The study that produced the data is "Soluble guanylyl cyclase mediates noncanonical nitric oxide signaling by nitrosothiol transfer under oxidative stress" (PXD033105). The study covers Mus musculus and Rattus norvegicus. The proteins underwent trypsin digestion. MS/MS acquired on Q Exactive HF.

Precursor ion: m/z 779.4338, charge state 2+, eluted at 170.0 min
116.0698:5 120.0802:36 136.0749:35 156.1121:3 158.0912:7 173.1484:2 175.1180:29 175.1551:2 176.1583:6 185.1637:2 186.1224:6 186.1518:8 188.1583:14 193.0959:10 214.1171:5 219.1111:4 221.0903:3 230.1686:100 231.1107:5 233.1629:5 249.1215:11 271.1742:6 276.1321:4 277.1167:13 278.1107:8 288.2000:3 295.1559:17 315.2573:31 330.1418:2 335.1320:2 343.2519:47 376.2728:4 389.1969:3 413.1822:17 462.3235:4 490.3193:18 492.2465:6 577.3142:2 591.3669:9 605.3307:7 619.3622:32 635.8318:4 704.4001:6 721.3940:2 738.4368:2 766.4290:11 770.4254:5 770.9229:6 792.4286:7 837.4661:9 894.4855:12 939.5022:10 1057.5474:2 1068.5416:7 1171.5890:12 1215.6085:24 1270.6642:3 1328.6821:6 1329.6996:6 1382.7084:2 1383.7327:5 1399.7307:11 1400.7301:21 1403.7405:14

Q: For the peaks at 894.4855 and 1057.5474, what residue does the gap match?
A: The two peaks differ by 163.0619; this matches tyrosine (Y), residue mass 163.0633.

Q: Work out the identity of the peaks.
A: 175.1180 y1 +R, 288.2000 y2 +L, 721.3940 y6, 792.4286 y7 +A, 939.5022 y8 +F, 1068.5416 y9 +E, 1215.6085 y10 +F, 343.2519 b1 +(tmt)-L, 490.3193 b2 +F, 619.3622 b3 +E, 766.4290 b4 +F, 837.4661 b5 +A, 894.4855 b6 +G, 1057.5474 b7 +Y, 1171.5890 b8 +N, 1270.6642 b9 +V, 1383.7327 b10 +L, 158.0912 y1-NH3, 271.1742 y2-NH3, 315.2573 a1, 462.3235 a2, 591.3669 a3, 738.4368 a4, 770.4254 parent-H2O++, 770.9229 parent-NH3++, 186.1224 int NV-CO, 193.0959 int GY-CO, 214.1171 int NV, 219.1111 int FA, 221.0903 int GY, 249.1215 int FE-CO, 276.1321 int FAG, 277.1167 int FE, 278.1107 int YN, 335.1320 int GYN, 120.0802 Imm-F, 136.0749 Imm-Y, 230.1686 tag ion

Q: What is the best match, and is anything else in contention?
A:
- (tmt)-LFEFAGYNVLR: secure

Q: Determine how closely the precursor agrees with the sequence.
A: The error is -1.5 ppm relative to the theoretical m/z of 779.4350.

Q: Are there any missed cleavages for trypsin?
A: None present.

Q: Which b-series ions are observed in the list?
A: b1, b2, b3, b4, b5, b6, b7, b8, b9 and b10.